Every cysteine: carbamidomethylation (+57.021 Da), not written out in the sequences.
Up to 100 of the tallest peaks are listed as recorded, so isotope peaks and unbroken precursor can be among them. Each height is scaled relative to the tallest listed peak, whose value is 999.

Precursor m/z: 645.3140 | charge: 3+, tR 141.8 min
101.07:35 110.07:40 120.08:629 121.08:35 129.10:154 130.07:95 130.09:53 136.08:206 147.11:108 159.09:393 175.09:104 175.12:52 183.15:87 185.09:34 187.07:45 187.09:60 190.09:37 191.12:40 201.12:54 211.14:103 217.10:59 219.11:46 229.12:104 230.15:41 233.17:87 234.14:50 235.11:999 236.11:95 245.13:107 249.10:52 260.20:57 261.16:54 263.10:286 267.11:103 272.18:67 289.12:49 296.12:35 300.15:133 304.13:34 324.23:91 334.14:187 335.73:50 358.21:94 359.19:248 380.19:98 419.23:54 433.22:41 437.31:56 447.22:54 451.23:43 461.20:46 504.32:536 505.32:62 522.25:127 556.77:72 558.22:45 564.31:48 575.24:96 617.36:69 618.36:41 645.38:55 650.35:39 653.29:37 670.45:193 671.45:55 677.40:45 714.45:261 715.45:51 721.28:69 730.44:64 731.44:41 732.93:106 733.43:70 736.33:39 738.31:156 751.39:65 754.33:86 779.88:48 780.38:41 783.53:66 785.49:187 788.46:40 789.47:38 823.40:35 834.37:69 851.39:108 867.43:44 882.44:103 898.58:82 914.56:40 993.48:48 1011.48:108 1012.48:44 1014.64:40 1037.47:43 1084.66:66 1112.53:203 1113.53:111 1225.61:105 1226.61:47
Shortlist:
1) DFIDAFLTEMTKYPDK 99%
PTMs: none; Chemical formula: C89H132N18O28S; Precursor error: +1.2 ppm; Bonds covered: 11 of 15
Interpreted peaks: 147.11 is y(1), 359.19 is y(3), 522.25 is y(4), 650.35 is y(5), 751.39 is y(6), 882.44 is y(7), 1011.48 is y(8), 1112.53 is y(9), 556.77 is y(9)^2, 1225.61 is y(10), 779.88 is y(13)^2, 263.10 is b(2), 129.10 is y(1)-H2O, 130.09 is y(1)-NH3, 993.48 is y(8)-H2O, 235.11 is a(2), 300.15 is internal IDA, 334.14 is internal DAF, 447.22 is internal FIDA, 120.08 is Imm-F, 136.08 is Imm-Y, 121.08 is Imm-F+i, 236.11 is a(2)+i, 780.38 is y(13)^2+i, 1012.48 is y(8)+i, 1113.53 is y(9)+i, 1226.61 is y(10)+i

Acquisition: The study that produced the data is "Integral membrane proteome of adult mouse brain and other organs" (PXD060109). Species sampled: Mus musculus. Experimental condition: genotype: wild type; material: kidney; extract: integral membrane fraction (carbonate-extracted); time: adult. Peptides were produced with trypsin as the protease.